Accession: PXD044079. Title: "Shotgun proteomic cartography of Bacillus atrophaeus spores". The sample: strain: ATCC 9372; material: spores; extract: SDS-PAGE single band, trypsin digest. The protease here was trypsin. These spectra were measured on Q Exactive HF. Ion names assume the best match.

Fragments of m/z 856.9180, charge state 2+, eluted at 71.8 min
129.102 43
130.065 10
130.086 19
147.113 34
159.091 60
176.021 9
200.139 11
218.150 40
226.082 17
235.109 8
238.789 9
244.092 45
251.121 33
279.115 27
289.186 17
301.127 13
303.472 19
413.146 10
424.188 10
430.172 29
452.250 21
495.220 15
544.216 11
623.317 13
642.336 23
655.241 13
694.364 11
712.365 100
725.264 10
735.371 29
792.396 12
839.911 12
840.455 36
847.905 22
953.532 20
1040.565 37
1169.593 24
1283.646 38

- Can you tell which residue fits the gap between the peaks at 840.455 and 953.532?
  It works out to 113.077, which fits leucine or isoleucine (L/I) (residue mass 113.084).

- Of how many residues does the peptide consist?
  A total of 14 residues.

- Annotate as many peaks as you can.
  * 147.113 = y1 +K
* 218.150 = y2 +A
* 289.186 = y3 +A
* 452.250 = y4 +Y
* 712.365 = y6 +PY
* 840.455 = y7 +K
* 953.532 = y8 +L
* 1040.565 = y9 +S
* 1283.646 = y11 +NE
* 642.336 = y11^2
* 735.371 = y12^2 +W
* 792.396 = y13^2 +N
* 244.092 = b2 +EN
* 430.172 = b3 +W
* 544.216 = b4 +N
* 129.102 = y1-H2O
* 130.086 = y1-NH3
* 200.139 = y2-H2O
* 226.082 = b2-H2O
* 413.146 = b3-NH3
* 655.241 = b5-H2O
* 847.905 = p-H2O^2
* 235.109 = internal-YA
* 301.127 = internal-NW
* 424.188 = internal-PYY
* 495.220 = internal-PYYA
* 159.091 = immonium W

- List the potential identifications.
  ENWNESLKPYYAAK [near certain, 99%]